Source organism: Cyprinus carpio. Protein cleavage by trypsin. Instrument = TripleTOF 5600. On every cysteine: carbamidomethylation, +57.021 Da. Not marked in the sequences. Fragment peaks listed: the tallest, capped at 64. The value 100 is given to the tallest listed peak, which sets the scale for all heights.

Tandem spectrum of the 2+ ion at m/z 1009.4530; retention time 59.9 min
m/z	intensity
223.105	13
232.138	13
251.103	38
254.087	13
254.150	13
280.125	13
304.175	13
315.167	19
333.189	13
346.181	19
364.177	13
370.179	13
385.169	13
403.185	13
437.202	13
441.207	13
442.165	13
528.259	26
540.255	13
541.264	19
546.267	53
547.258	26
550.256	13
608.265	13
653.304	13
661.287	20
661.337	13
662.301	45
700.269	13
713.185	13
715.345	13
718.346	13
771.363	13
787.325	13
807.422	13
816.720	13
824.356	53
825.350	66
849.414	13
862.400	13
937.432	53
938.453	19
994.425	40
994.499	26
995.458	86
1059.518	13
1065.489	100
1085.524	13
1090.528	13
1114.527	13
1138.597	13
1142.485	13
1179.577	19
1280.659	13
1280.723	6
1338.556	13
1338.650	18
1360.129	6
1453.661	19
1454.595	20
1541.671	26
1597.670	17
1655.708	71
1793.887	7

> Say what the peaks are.
y2 = 232.138, y3 = 346.181, y5 = 546.267, y6 = 661.287, y7 = 824.356, y8 = 937.432, y10 = 1065.489, y13 = 1453.661, y15 = 1597.670, b2 = 251.103, y5-H2O = 528.259, b6-H2O = 547.258, b14-H2O = 1454.595, a2 = 223.105, internal LGGS = 315.167

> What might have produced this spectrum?
SYLGGSDCIAGIYDEANGR - secure, 98%

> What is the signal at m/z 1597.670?
The ion y15 gives the peak at m/z 1597.670; it corresponds to the last 15 residues (GSDCIAGIYDEANGR), charge 1+.

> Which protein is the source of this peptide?
Desmoplakin a (A0A8C1Q8E9), residues 1724 to 1742 (shared; other genes: 7).